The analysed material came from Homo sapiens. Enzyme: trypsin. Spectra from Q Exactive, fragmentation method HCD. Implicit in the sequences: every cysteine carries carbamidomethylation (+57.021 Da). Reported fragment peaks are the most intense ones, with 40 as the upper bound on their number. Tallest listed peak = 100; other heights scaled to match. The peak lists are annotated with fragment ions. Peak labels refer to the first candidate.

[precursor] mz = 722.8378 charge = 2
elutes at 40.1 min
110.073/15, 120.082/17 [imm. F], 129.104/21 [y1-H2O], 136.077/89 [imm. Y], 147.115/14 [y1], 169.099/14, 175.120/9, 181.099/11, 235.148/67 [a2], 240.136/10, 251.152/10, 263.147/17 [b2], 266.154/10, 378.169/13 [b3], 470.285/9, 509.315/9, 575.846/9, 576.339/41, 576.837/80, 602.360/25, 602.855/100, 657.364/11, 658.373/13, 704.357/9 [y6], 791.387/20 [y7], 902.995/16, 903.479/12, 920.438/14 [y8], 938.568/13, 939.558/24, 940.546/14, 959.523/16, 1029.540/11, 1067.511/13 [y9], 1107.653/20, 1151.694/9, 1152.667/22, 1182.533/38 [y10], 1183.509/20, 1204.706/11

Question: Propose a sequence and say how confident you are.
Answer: YVDFESAEDLEK (very high)